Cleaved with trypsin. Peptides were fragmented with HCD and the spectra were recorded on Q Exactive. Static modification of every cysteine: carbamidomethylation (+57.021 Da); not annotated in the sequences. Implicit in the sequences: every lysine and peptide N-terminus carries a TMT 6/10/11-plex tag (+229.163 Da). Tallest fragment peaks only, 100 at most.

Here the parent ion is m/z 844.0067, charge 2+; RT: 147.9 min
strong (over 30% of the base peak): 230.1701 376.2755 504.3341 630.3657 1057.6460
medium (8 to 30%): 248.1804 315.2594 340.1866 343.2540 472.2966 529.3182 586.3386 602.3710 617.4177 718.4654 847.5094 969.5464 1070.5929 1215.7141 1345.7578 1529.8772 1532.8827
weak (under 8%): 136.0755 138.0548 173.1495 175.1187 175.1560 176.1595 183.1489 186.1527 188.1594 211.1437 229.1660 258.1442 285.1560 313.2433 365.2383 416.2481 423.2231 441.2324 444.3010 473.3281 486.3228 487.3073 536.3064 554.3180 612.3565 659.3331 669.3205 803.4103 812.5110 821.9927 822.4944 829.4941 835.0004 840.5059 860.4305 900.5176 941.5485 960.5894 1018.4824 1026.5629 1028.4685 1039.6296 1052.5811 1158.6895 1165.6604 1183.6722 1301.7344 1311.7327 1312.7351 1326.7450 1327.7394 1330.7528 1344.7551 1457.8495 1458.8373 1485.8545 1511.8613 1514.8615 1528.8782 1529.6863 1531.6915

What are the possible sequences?
IEGTPLETIQK
Conf.: almost certain

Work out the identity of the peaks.
y1+ (376.2755); y2+ (504.3341); y3+ (617.4177); y4+ (718.4654); y5+ (847.5094); y6+ (960.5894); y7+ (1057.6460); y8+ (1158.6895); y9+ (1215.7141); y10+ (1344.7551); b1+ (343.2540); b2+ (472.2966); b3+ (529.3182); b4+ (630.3657); b6+ (840.5059); b7+ (969.5464); b8+ (1070.5929); b9+ (1183.6722); b10+ (1311.7327); y2-H2O+ (486.3228); y2-NH3+ (487.3073); y5-H2O+ (829.4941); y7-H2O+ (1039.6296); y10-H2O+ (1326.7450); y10-NH3+ (1327.7394); b4-H2O+ (612.3565); b6-H2O+ (822.4944); b8-H2O+ (1052.5811); b9-H2O+ (1165.6604); a1+ (315.2594); a2+ (444.3010); a4+ (602.3710); a6+ (812.5110); a7+ (941.5485); precursor-H2O++ (835.0004); PL-CO internal (183.1489); PL internal (211.1437); PLE internal (340.1866); TPLE internal (441.2324); PLETI internal (554.3180); tag ion (230.1701); b10+ isotope (1312.7351); y10+ isotope (1345.7578)

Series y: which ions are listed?
y1, y2, y3, y4, y5, y6, y7, y8, y9 and y10.

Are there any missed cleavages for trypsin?
No.

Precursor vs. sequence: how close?
m/z calculated: 844.0057. Resulting error: +1.1 ppm.